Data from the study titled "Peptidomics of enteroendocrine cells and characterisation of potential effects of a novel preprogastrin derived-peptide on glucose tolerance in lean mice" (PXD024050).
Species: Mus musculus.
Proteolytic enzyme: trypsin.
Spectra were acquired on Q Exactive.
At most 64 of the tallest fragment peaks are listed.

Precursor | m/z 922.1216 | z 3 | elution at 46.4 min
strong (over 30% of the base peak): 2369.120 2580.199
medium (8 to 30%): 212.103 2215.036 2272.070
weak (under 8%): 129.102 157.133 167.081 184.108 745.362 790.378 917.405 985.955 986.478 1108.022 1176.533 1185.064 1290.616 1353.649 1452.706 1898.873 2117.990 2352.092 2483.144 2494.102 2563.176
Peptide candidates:
* AIPNPGPFANEREIQNVGDQAQENR (90%)
Calculated mass: 2763.3325 Da
Mass error: +3.8 ppm
Share of listed intensity explained: 95%
Organism: Mus musculus
Interpreted peaks:
157.133 a2
184.108 int PN-CO
212.103 int PN
745.362 y6
917.405 y8
985.955 y17 2+
1108.022 y19 2+
1176.533 y21-NH3 2+
1185.064 y21 2+
1290.616 y23 2+
1353.649 y12-H2O
2117.990 y18
2215.036 y19
2272.070 y20
2352.092 y21-NH3
2369.120 y21
2483.144 y22
2563.176 y23-NH3
2580.199 y23